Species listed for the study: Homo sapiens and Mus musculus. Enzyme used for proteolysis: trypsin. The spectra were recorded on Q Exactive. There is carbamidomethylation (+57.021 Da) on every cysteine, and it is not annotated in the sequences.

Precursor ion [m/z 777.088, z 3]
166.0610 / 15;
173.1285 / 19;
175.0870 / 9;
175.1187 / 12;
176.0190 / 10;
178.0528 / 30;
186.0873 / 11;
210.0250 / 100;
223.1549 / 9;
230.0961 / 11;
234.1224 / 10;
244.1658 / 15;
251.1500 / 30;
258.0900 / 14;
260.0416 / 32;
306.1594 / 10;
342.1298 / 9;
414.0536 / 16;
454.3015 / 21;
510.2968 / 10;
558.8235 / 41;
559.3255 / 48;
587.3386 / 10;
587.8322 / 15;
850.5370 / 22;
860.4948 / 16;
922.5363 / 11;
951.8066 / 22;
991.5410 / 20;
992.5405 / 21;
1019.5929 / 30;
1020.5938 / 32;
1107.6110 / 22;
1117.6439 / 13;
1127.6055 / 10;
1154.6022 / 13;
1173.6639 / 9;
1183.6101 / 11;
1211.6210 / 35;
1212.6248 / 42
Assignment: SLYRNVLM(+15.99)YGPPGTGKTLFAK, toss-up
Assignments: y9 at 922.54, y10 at 1019.59, y10²⁺ at 510.30, y11²⁺ at 558.82, y12 at 1173.66, y12²⁺ at 587.34, a2 at 173.13, y11²⁺+i at 559.33, y10+i at 1020.59